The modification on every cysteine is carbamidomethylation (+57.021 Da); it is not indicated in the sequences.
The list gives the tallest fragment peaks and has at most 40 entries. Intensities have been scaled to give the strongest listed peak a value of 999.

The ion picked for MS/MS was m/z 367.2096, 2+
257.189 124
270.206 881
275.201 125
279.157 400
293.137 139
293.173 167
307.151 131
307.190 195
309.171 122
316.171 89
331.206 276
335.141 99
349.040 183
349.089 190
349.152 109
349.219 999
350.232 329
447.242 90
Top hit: AHPPGVR
Estimated confidence: 0.60
Explained peaks: y3 331.21

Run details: Digested with trypsin. Mass spectrometer: Orbitrap Exploris 480. Fragmentation method: HCD.